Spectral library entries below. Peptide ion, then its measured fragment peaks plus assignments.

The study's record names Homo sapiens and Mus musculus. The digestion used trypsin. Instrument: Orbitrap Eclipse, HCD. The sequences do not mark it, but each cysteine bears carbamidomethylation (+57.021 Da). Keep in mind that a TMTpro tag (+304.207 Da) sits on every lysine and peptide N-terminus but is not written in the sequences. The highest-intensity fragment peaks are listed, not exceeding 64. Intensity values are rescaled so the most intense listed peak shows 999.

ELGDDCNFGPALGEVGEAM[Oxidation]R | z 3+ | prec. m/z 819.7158
120.081 325 = imm(F)
141.102 132 = int(PA-CO)
155.082 166 = int(GP)
158.093 48 = y1-NH3
169.097 198 = int(PA)
173.056 47 = int(GD)
175.119 185 = y1
181.477 232
187.071 64 = int(GE)
226.119 180 = int(GPA)
230.170 52
233.180 48
275.081 72 = int(CN)
286.140 73 = int(LGD)
288.083 56 = int(GDD)
305.215 77 = whole tag
311.208 54
312.167 47
329.194 168 = y3-CH4SO
393.192 55 = y3
401.167 51 = int(LGDD)
406.263 67 = a1
434.258 628 = b1
451.321 50
515.258 254 = y5-CH4SO
519.347 49 = a2
529.331 77 = b2-H2O
547.342 422 = b2
548.374 91
549.377 113
579.256 147 = y5
586.354 51 = b3-H2O
604.364 226 = b3
614.326 280 = y6-CH4SO
628.284 133
648.281 109
678.325 104 = y6
719.390 384 = b4
743.369 125 = y7-CH4SO
776.473 53
800.390 999 = y8-CH4SO
807.367 52 = y7
816.406 52 = b5-H2O
834.417 539 = b5
864.388 289 = y8
903.439 168
913.474 394 = y9-CH4SO
966.453 90 = a6
977.472 90 = y9
984.511 141 = y10-CH4SO
994.448 172 = b6
1048.510 54 = y10
1080.495 87 = a7
1081.564 448 = y11-CH4SO
1090.481 51 = b7-H2O
1108.490 414 = b7
1138.585 428 = y12-CH4SO
1145.562 71 = y11
1202.584 71 = y12
1227.563 97 = a8
1255.559 99 = b8
1285.654 58 = y13-CH4SO
1295.556 86 = b9-NH3
1312.580 189 = b9
Reliability: very high

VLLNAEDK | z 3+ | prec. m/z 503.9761
120.081 95
149.592 44
149.597 33
149.602 64
149.607 114
149.612 83
149.617 35
149.622 42
149.627 29
158.092 52
173.071 30
173.092 63 = int(AE-CO)
175.087 50
175.119 48
181.477 166
201.066 58
201.087 60 = int(AE)
213.066 29
228.134 72 = int(LN)
230.170 88
232.177 34
233.180 80
254.150 40
287.066 35
294.109 45
305.215 254 = whole tag
312.119 36
316.093 35
376.252 84
376.288 171 = a1
388.288 91
404.283 623 = b1
433.273 190
447.289 70
451.320 561 = y1
461.304 29
477.264 32
489.241 59
489.372 38 = a2
508.341 95
516.365 46
517.367 999 = b2
546.357 187
562.352 74
564.404 62
566.347 341 = y2
579.378 72
596.336 35
602.326 53
602.457 39 = a3
617.394 135
624.332 73
630.451 374 = b3
677.379 49 = y3-H2O
688.431 85
690.410 66
695.389 123 = y3
716.498 39 = a4
744.494 204 = b4
766.426 42 = y4
771.399 50
817.473 62
845.492 85
846.493 86
Reliability: very high

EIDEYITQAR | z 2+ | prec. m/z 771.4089
136.076 207 = imm(Y)
156.077 61
158.092 176 = y1-NH3
169.133 56
175.119 470 = y1
181.473 299
181.480 323
197.128 70
229.118 54 = int(ID)
229.129 120 = y2-NH3
230.113 135 = int(TQ)
230.170 201
232.177 62
233.180 173
246.156 74 = y2
273.121 55
293.113 59 = int(EY)
301.151 68 = int(TQA)
305.214 263 = whole tag
339.178 55
340.161 67
357.189 65 = y3-NH3
358.161 92 = int(IDE)
374.214 65 = y3
390.304 76
406.262 118 = a1
408.141 92 = int(DEY)
418.299 94
420.241 86
434.257 335 = b1
451.320 181
458.236 77 = y4-NH3
475.262 123 = y4
493.229 54
521.223 94 = int(IDEY)
547.340 70 = b2
588.345 57 = y5
590.347 71
662.368 208 = b3
703.430 58
751.409 314 = y6
791.410 484 = b4
862.442 105 = y7-H2O
866.493 57
880.386 58
880.451 999 = y7
926.481 105 = a5
954.473 420 = b5
995.480 184 = y8
1067.556 61 = b6
1108.562 284 = y9
1150.594 75 = b7-H2O
1237.599 67
1283.693 68
1287.703 65
1291.616 61
1309.633 78
1312.648 62
1363.649 371
1367.663 90
1369.670 132
1380.676 942
1384.686 244
1386.693 459
Reliability: very high

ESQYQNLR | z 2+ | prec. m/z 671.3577
136.075 269 = imm(Y)
149.560 77
149.569 71
149.578 76
149.583 93
149.588 105
149.592 223
149.597 166
149.602 319
149.607 583
149.612 426
149.617 185
149.622 231
149.627 152
149.631 111
149.636 74
149.641 60
149.645 68
156.076 69
158.092 160 = y1-NH3
175.119 656 = y1
181.476 882
200.139 63
216.098 155
230.170 118
233.180 115
243.109 60
271.176 71 = y2-NH3
272.172 135
288.202 101 = y2
292.129 137
305.214 140 = whole tag
385.220 147 = y3-NH3
402.246 77 = y3
434.257 256 = b1
451.319 110
452.282 65
513.278 62 = y4-NH3
521.289 144 = b2
530.305 78 = y4
621.350 62 = a3
631.337 83 = b3-H2O
649.348 492 = b3
676.341 62 = y5-NH3
693.365 123 = y5
784.416 67 = a4
812.411 276 = b4
821.427 71 = y6
908.458 514 = y7
912.472 63 = a5
940.471 130 = b5
1054.511 133 = b6
1109.535 92
1112.543 134
1163.547 189
1167.558 104
1168.565 147
1169.566 237
1180.571 943
1184.582 517
1185.585 773
1186.590 999
1209.571 119
1213.579 96
Reliability: very high